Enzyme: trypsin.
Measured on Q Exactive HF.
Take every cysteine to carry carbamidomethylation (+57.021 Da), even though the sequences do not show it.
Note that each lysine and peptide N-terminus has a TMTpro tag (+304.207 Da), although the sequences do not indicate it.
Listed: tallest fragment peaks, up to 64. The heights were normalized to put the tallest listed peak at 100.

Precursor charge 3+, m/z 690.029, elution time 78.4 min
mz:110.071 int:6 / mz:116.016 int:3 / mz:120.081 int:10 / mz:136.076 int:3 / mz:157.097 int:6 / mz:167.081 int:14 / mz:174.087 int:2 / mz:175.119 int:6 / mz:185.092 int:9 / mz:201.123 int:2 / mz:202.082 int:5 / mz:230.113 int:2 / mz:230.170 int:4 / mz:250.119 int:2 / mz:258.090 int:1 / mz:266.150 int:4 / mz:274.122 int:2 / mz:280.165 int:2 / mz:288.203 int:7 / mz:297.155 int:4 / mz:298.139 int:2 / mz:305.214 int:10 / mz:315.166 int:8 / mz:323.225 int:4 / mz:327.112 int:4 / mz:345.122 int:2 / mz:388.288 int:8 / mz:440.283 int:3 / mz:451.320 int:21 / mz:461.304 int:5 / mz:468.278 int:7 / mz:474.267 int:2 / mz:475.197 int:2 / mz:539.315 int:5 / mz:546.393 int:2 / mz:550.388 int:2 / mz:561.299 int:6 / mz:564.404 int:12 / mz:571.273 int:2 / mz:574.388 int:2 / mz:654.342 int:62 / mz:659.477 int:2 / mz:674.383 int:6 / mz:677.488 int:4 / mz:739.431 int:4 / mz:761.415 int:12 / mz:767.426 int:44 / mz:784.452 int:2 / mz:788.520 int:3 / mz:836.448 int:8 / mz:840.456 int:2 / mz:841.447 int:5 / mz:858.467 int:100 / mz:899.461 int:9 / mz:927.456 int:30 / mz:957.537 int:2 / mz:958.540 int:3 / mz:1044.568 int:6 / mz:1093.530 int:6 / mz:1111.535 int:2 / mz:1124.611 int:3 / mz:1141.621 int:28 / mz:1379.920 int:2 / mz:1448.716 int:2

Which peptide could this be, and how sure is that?
YADLCPSVPSLSGEIR
ID confidence: 0.99
Alternatives: nothing close

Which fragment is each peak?
y_1 +R	175.119
y_2 +I	288.203
y_4 +GE	474.267
y_5 +S	561.299
y_6 +L	674.383
y_7 +S	761.415
y_8 +P	858.467
y_9 +V	957.537
y_10 +S	1044.568
y_11 +P	1141.621
b_1 +Y	468.278
b_2 +A	539.315
b_3 +D	654.342
b_4 +L	767.426
b_5 +C	927.456
b_7 +PS	1111.535
y_8-H2O	840.456
y_8-NH3	841.447
b_7-H2O	1093.530
a_1	440.283
a_4	739.431
a_5	899.461
internal PS-CO	157.097
internal PS-H2O	167.081
internal PS	185.092
internal SL	201.123
internal CP	258.090
internal LC	274.122
internal CPS-H2O	327.112
internal CPS	345.122
internal PSLSGE	571.273
Y immonium	136.076
cleaved tag	305.214

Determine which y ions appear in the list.
y1, y2, y4, y5, y6, y7, y8, y9, y10 and y11.

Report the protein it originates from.
E3 ubiquitin-protein ligase Praja-2 (Pja2, Q63364), residues 211 to 226.

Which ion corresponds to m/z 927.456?
m/z 927.456 is due to b_5, that is, the first 5 residues (YADLC), charge 1+.

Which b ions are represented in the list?
b1, b2, b3, b4, b5 and b7.